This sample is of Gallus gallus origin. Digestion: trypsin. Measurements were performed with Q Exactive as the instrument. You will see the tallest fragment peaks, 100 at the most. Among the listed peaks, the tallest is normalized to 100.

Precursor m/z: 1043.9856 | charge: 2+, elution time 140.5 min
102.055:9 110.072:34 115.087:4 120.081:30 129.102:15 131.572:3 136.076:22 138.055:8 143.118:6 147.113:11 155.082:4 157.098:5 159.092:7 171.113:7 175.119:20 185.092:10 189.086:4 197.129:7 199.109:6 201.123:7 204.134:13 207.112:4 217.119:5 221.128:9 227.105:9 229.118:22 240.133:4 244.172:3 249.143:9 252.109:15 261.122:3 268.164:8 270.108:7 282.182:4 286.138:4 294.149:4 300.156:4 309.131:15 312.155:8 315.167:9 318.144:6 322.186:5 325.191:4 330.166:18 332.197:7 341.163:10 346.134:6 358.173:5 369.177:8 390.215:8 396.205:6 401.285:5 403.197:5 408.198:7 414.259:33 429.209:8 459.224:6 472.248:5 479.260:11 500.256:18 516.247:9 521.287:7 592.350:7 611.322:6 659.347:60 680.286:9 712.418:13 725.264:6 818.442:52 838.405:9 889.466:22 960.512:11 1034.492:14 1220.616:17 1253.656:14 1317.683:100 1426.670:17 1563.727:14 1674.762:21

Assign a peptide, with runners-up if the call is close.
LDTFC[Methylthio]GSPPYAAPELFQGK
Confidence in the match: secure
Other contenders: none

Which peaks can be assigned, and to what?
* 147.113 = y1+ +K
* 204.134 = y2+ +G
* 332.197 = y3+ +Q
* 479.260 = y4+ +F
* 592.350 = y5+ +L
* 818.442 = y7+ +PE
* 889.466 = y8+ +A
* 960.512 = y9+ +A
* 1220.616 = y11+ +PY
* 1317.683 = y12+ +P
* 659.347 = y12++
* 229.118 = b2+ +LD
* 330.166 = b3+ +T
* 129.102 = y1-H2O+
* 315.167 = y3-NH3+
* 472.248 = y9-NH3++
* 312.155 = b3-H2O+
* 459.224 = b4-H2O+
* 201.123 = a2+
* 157.098 = internal SP-CO
* 185.092 = internal SP
* 199.109 = internal PE-CO
* 227.105 = internal PE
* 240.133 = internal AAP
* 261.122 = internal PY
* 358.173 = internal PPY
* 369.177 = internal AAPE
* 403.197 = internal PYAA
* 102.055 = E immonium
* 120.081 = F immonium
* 136.076 = Y immonium

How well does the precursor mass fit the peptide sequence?
Compared with the calculated m/z (1043.9843), the error amounts to +1.3 ppm.

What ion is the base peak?
m/z 1317.683: y12+, the last 12 residues (PPYAAPELFQGK), charge 1+.

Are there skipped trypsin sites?
Count: 0.